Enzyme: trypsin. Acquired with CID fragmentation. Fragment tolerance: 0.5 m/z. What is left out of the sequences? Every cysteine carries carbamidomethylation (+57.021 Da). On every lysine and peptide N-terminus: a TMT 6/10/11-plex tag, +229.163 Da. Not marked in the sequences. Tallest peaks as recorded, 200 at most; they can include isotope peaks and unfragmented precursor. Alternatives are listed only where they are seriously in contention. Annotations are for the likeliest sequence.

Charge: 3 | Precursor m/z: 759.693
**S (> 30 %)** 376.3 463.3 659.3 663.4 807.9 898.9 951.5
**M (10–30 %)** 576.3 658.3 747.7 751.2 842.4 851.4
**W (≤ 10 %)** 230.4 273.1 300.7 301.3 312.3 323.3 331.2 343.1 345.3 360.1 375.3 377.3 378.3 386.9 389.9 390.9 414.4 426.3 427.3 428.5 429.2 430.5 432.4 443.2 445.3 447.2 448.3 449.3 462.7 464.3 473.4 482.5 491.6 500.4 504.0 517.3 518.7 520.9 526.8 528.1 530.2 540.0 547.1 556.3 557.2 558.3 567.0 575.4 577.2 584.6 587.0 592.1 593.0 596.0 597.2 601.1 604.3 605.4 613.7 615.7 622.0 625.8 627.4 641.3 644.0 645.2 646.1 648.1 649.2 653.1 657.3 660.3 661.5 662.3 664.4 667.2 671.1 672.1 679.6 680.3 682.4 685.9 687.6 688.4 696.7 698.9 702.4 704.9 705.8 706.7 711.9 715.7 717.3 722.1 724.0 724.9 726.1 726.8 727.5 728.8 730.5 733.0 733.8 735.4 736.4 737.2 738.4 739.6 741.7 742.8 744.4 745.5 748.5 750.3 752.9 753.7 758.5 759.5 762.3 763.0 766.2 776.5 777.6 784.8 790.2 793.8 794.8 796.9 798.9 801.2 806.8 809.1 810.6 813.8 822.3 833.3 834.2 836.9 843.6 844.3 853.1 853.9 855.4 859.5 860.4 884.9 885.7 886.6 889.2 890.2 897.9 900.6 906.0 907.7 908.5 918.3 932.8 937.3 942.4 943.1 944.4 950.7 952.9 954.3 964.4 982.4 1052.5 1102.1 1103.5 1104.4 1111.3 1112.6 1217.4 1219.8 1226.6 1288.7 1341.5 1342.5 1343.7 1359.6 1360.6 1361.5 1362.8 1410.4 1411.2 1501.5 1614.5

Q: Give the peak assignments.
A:
898.9,b14-H2O++
951.5,b15++
463.3,y2
376.3,y1
807.9,b12++
663.4,y4
842.4,b13-H2O++
851.4,b13++
747.7,y11-H2O++ or y11-NH3++
751.2,b11++
576.3,y3
907.7,b14++
464.3,y2 isotope
377.3,y1 isotope
982.4,b7
798.9,b12-H2O++
942.4,b15-H2O++
776.5,y5
556.3,b8++
664.4,y4 isotope
613.7,b9++
766.2,b5
1111.3,b8
558.3,y3-H2O
331.2,b1
577.2,y3 isotope
777.6,y5 isotope

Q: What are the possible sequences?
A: {"TTCSSSEEDDCISLSK": "99%"}